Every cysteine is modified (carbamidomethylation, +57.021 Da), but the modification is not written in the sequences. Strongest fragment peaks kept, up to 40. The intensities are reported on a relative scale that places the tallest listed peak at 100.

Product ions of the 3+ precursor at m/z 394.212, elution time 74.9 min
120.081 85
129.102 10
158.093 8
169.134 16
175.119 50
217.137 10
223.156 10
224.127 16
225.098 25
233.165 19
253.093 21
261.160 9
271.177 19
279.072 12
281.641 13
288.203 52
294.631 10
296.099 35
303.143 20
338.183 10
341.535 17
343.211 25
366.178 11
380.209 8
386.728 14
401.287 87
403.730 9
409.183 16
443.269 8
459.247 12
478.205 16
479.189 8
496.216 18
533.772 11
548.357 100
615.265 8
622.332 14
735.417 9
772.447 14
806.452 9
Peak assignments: 548.357: y4, 401.287: y3, 120.081: immonium F, 288.203: y2, 175.119: y1, 296.099: b2, 225.098: internal SH, 343.211: y5++, 233.165: internal FI-CO, 271.177: y2-NH3, 496.216: b4, 341.535: y8+++, 478.205: b4-H2O, 409.183: b3, 386.728: y6++, 772.447: y6, 338.183: internal HIS, 261.160: internal FI, 158.093: y1-NH3, 615.265: b5-H2O, 443.269: y7++
First choice: (+43.01)-DHISHFILR (confident, 99%)
PTMs: carbamylation on the N-terminus; Matched intensity: 74%; Backbone bonds with an ion: 8 of 8; Protein match: DNA primase large subunit (PRIM2, P49643); Position in protein: 99-107; Organism: Homo sapiens; Measured neutral mass: 1179.614 Da

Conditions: The material is from Homo sapiens. Method-development study that tests isoelectric focusing of peptides on immobilized pH gradient (IPG) strips as a first fractionation dimension for deep shotgun proteomics of HEK293 cells. Different strip types, strip cutting schemes (e.g. 6 versus 24 pieces), peptide loads (25 µg, 250 µg, 1 mg) and elution steps were compared, with unfractionated digests as reference. The sample: run type: fraction series; strain: HEK293; material: cells; dose: 250 µg peptide; fraction: 05. For digestion, trypsin was used. Acquired with HCD fragmentation.